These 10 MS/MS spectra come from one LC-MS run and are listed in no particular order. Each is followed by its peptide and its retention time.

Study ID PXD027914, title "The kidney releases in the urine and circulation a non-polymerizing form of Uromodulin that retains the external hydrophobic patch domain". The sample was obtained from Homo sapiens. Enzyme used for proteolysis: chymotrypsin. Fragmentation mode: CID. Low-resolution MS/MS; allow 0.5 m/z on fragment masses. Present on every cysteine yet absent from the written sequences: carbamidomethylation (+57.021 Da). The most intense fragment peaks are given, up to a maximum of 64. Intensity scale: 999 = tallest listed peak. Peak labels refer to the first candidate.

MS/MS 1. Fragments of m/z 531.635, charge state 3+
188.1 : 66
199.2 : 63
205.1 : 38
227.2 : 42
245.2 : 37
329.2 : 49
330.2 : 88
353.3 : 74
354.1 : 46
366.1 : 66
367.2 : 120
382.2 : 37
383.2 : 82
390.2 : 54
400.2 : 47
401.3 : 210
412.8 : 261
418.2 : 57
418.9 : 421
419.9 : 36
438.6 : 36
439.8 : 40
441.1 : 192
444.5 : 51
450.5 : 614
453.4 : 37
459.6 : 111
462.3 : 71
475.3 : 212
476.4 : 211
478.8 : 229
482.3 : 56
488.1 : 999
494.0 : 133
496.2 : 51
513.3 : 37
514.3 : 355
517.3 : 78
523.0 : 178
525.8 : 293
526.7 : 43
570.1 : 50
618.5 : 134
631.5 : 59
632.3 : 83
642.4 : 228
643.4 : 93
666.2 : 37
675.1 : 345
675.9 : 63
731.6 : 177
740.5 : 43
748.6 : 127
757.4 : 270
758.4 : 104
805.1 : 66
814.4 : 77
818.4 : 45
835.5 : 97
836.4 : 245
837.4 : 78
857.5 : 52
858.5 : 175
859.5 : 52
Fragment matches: y2 +IL = 245.2, y4 +RI = 514.3, y5 +Q = 642.4, y6++ +H = 390.2, y7 +G = 836.4, y7++ = 418.9, b5 = 513.3, b7 +ED = 757.4, b8 +G = 814.4, b11++ +HQR = 618.5, b12++ +I = 675.1, b12+++ = 450.5, b13++ +I = 731.6, b13+++ = 488.1, a3 = 329.2, b11+++ or y11+++ = 412.8, prec-H2O+++ = 525.8, y5 iso1 = 643.4, b7 iso1 = 758.4, y7 iso1 = 837.4
Suggested sequence: RLSGVEDGHQRIIL
Confidence in the match: confident
Eluted at 35.6 min

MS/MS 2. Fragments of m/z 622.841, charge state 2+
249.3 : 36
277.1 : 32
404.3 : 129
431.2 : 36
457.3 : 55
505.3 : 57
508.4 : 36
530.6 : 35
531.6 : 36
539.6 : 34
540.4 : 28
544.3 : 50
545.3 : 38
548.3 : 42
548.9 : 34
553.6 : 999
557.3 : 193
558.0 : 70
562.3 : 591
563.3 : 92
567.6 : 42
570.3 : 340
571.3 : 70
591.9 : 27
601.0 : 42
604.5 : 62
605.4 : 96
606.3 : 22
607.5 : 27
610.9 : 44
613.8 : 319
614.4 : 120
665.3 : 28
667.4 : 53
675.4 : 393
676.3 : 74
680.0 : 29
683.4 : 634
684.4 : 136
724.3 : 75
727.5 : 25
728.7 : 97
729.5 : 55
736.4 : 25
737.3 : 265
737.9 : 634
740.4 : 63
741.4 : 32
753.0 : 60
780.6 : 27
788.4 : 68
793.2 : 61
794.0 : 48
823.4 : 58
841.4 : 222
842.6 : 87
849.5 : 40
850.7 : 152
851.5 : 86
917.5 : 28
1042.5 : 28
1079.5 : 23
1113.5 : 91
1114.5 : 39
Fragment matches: y4 = 404.3, y5 +T = 505.3, y6 +G = 562.3, y7 +L = 675.4, y8 +L = 788.4, y9 +E = 917.5, b4 = 457.3, b5 +L = 570.3, b6 +L = 683.4, b7 +G = 740.4, b8 +T = 841.4, b10 +SN = 1042.5, b11 +A = 1113.5, y6-H2O = 544.3, b6-H2O = 665.3, b8-H2O = 823.4, prec-H2O++ = 613.8, y6 iso1 = 563.3, b5 iso1 = 571.3, y7 iso1 = 676.3, b6 iso1 = 684.4, b7 iso1 = 741.4, b8 iso1 = 842.6, b11 iso1 = 1114.5
Suggested sequence: VVEELLGTSNAL
Confidence in the match: confident
Eluted at 97.9 min

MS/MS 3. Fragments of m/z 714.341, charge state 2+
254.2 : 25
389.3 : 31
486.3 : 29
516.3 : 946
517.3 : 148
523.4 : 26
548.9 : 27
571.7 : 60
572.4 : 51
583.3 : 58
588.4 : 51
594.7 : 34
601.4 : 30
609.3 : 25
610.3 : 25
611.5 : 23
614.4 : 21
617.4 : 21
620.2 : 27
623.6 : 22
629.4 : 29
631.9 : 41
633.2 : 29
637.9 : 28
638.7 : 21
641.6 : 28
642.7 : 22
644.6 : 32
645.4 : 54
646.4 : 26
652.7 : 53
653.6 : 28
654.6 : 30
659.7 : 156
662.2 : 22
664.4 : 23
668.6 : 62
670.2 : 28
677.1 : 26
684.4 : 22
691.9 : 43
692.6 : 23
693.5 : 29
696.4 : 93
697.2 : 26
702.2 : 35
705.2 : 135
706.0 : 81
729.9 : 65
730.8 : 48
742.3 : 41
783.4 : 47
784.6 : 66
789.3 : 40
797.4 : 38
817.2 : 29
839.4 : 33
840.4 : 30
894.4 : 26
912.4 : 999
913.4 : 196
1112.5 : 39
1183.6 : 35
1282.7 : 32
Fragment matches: y4 = 516.3, b5 = 583.3, b6 +T = 684.4, b7 +L = 797.4, b8 +D = 912.4, b8-H2O = 894.4, prec-H2O++ = 705.2, y4 iso1 = 517.3, b8 iso1 = 913.4
Suggested sequence: AVCHDTLDPRPF
Confidence in the match: confident
Eluted at 40.5 min

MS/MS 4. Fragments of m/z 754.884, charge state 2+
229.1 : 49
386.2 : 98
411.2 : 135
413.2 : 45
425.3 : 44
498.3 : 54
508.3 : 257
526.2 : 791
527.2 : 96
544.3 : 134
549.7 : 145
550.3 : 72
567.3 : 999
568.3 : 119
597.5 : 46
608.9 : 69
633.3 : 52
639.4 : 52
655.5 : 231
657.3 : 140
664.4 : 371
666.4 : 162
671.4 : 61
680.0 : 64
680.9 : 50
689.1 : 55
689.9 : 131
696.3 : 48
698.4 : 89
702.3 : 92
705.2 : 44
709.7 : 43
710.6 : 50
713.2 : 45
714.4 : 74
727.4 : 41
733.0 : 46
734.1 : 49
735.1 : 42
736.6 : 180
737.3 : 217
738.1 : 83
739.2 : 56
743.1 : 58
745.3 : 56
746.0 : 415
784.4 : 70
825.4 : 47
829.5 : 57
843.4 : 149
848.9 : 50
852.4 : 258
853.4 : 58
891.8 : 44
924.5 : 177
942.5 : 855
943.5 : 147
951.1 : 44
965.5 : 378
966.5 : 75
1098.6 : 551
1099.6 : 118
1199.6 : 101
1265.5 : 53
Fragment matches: y3 +TQY = 411.2, y4 +R = 567.3, y5 +V = 666.4, y6 +A = 737.3, y7 +D = 852.4, y8 +I = 965.5, b2 +DL = 229.1, b5 +DSI = 544.3, b6 +I = 657.3, b8 +DA = 843.4, b9 +V = 942.5, b10 +R = 1098.6, b10++ = 549.7, b11 +T = 1199.6, b12++ +Q = 664.4, y4-NH3 = 550.3, b4-H2O = 413.2, b5-H2O = 526.2, b6-H2O = 639.4, b8-H2O = 825.4, b9-H2O = 924.5, prec-H2O++ = 746.0, b5-H2O iso1 = 527.2, y4 iso1 = 568.3, y7 iso1 = 853.4, b9 iso1 = 943.5, y8 iso1 = 966.5, b10 iso1 = 1099.6
Suggested sequence: DLDSIIDAVRTQY
Confidence in the match: confident
Eluted at 135.4 min

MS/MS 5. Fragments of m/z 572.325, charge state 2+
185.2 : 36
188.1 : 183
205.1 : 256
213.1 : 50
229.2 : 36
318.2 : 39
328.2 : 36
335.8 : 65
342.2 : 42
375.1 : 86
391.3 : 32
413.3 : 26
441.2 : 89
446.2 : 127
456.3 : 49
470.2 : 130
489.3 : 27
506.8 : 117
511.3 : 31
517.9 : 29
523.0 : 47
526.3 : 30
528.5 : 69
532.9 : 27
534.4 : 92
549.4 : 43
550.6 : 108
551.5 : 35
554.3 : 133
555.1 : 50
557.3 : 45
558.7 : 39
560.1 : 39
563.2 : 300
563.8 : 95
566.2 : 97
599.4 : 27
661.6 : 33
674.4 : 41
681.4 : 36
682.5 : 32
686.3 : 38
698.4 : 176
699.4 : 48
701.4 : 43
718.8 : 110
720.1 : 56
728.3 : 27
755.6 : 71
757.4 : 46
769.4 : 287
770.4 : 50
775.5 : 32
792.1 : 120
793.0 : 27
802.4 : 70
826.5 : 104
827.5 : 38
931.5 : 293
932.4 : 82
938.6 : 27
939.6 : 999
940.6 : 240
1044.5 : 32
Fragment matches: y1 +W = 205.1, y2 +L = 318.2, y3 +G = 375.1, y4 +A = 446.2, y6 +EV = 674.4, y7 +K = 802.4, y8 +E = 931.5, y9 +L = 1044.5, b2 +VL = 213.1, b3 +E = 342.2, b4 +K = 470.2, b5 +E = 599.4, b6 +V = 698.4, b7 +A = 769.4, b8 +G = 826.5, b9 +L = 939.6, y1-NH3 = 188.1, b6-NH3 = 681.4, a2 = 185.2, prec-H2O++ = 563.2, b6 iso1 = 699.4, b7 iso1 = 770.4, b8 iso1 = 827.5, y8 iso1 = 932.4, b9 iso1 = 940.6
Suggested sequence: VLEKEVAGLW
Confidence in the match: confident
Eluted at 82.6 min

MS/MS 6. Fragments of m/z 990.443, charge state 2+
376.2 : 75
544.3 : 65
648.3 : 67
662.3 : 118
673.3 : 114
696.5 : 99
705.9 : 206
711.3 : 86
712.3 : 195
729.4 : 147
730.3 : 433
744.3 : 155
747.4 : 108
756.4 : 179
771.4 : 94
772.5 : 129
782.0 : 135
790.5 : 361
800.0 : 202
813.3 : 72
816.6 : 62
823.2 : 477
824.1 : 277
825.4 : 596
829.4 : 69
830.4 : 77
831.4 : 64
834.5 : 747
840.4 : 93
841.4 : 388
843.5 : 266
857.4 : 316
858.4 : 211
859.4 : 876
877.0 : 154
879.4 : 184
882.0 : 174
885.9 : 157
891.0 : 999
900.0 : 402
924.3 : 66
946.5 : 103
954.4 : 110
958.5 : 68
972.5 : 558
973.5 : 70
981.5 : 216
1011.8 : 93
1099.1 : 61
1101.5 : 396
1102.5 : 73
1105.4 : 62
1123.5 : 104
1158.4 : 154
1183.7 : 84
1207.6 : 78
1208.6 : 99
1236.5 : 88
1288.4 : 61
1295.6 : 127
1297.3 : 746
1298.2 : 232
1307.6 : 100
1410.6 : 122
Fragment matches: y8 = 879.4, y10 +ED = 1123.5, y11 +L = 1236.5, y12 +A = 1307.6, b5 = 673.3, b6 +A = 744.3, b7 +L = 857.4, b9 +ED = 1101.5, b10 +G = 1158.4, b11 +H = 1295.6, b11++ = 648.3, b12 +D = 1410.6, b12++ = 705.9, b13++ +T = 756.4, b14++ +S = 800.0, b15++ +S = 843.5, b16++ +I = 900.0, y10-H2O = 1105.4, b7-NH3 = 840.4, a7 = 829.4, a8 = 958.5, prec-H2O++ = 981.5, b7 iso1 = 858.4, b9 iso1 = 1102.5
Suggested sequence: RDCLQALEDGHDTSSIY
Confidence in the match: confident
Eluted at 67.0 min

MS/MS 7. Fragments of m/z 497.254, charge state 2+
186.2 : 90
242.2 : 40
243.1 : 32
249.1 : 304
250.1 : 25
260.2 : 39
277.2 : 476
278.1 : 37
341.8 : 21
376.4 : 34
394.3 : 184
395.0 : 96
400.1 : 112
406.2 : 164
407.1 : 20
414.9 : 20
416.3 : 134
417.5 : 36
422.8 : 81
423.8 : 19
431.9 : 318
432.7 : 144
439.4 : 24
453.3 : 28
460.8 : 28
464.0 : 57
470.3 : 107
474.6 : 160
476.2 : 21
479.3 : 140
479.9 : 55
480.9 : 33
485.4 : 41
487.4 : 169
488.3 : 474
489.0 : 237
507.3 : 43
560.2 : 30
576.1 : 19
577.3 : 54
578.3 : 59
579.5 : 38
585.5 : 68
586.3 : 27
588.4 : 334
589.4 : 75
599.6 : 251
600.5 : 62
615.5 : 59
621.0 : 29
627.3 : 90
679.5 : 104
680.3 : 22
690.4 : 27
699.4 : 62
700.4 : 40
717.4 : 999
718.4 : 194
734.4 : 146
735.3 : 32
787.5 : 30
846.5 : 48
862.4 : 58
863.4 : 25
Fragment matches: y2 +QL = 260.2, y3 +R = 416.3, y4 +A = 487.4, y5 +T = 588.4, y6 +E = 717.4, y7 +E = 846.5, b2 +FE = 277.2, b3 +E = 406.2, b4 +T = 507.3, b5 +A = 578.3, b6 +R = 734.4, b7 +Q = 862.4, b7++ = 431.9, y2-H2O = 242.2, y4-NH3 = 470.3, y6-H2O = 699.4, b5-H2O = 560.2, a2 = 249.1, a4 = 479.3, prec-H2O++ = 488.3, b3 iso1 = 407.1, y3 iso1 = 417.5, y5 iso1 = 589.4, y6 iso1 = 718.4, b6 iso1 = 735.3, b7 iso1 = 863.4
Suggested sequence: FEETARQL
Confidence in the match: confident
Eluted at 25.6 min

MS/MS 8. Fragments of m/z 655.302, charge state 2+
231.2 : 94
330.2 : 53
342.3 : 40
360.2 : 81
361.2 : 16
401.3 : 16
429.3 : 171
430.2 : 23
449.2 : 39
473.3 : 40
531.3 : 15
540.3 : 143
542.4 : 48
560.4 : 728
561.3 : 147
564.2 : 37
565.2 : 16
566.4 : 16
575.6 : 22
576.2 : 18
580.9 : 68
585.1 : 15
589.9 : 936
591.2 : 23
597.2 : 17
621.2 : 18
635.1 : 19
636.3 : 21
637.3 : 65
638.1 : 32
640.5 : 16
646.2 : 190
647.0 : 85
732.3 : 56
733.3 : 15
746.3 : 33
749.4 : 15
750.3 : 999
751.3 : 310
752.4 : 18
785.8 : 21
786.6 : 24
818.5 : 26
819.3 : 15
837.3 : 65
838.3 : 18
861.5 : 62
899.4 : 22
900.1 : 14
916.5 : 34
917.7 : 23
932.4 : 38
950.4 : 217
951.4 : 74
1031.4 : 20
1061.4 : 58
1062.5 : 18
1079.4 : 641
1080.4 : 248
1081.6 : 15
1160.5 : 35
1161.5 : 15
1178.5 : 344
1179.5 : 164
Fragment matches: y2 +VL = 231.2, y3 +E = 360.2, y4 +L = 473.3, y5 +S = 560.4, y7 +GE = 746.3, y8 +D = 861.5, b3 +FWD = 449.2, b4 +D = 564.2, b6 +GE = 750.3, b7 +S = 837.3, b8 +L = 950.4, b9 +E = 1079.4, b10 +V = 1178.5, y3-H2O = 342.3, y5-H2O = 542.4, b6-H2O = 732.3, b8-H2O = 932.4, b9-H2O = 1061.4, b10-H2O = 1160.5, prec-H2O++ = 646.2, y3 iso1 = 361.2, y5 iso1 = 561.3, b4 iso1 = 565.2, b6-H2O iso1 = 733.3, b6 iso1 = 751.3, b7 iso1 = 838.3, b8 iso1 = 951.4, b9-H2O iso1 = 1062.5, b9 iso1 = 1080.4, b10-H2O iso1 = 1161.5, b10 iso1 = 1179.5
Suggested sequence: FWDDGESLEVL
Confidence in the match: confident
Eluted at 134.7 min

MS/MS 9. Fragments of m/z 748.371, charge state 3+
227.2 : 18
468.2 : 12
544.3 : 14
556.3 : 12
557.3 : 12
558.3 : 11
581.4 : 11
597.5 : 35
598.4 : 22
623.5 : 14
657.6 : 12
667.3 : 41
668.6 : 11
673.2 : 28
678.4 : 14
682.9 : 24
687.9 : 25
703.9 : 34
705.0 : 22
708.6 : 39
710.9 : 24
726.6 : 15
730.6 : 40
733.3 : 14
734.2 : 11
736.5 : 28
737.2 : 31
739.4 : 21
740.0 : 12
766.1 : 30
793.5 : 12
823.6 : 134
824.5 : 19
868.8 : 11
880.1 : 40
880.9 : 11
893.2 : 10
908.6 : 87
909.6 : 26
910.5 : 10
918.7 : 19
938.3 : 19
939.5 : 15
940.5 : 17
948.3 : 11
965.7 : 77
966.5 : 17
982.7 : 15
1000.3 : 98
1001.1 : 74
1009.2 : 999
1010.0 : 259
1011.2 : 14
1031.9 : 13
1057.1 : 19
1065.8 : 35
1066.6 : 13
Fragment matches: y12++ = 708.6, y13++ +D = 766.1, y14++ +D = 823.6, y15++ +I = 880.1, y17++ +NG = 965.7, y18++ +S = 1009.2, y18+++ = 673.2, y19++ +I = 1065.8, y19+++ = 710.9, y16++ or y7 = 908.6, y18-H2O++ or y18-NH3++ = 1000.3
Suggested sequence: IISNGIDDGLHAEDDQLRVY
Confidence in the match: confident
Eluted at 87.0 min

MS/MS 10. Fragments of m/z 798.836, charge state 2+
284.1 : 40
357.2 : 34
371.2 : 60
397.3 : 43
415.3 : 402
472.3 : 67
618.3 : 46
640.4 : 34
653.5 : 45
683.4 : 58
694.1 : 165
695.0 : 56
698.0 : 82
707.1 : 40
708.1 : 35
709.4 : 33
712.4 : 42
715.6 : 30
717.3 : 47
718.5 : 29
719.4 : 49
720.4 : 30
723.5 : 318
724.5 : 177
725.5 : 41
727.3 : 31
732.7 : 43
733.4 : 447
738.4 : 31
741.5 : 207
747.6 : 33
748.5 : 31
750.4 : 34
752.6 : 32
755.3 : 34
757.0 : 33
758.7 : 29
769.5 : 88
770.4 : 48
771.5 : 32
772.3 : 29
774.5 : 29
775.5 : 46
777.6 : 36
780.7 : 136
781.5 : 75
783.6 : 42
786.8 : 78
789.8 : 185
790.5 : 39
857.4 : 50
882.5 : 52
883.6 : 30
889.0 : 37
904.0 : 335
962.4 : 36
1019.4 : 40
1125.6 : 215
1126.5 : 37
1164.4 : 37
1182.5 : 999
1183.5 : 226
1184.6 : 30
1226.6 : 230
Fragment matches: y4 = 415.3, y7 +DGY = 750.4, b8 = 962.4, b9 +G = 1019.4, b10 +Y = 1182.5, b12++ +PD = 698.0, b13++ +A = 733.4, y4-H2O = 397.3, b6-NH3 = 683.4, b10-H2O = 1164.4, prec-H2O++ = 789.8, b10 iso1 = 1183.5
Suggested sequence: HIGDYNM[Oxidation]DGYPDAL
Confidence in the match: confident
Eluted at 65.8 min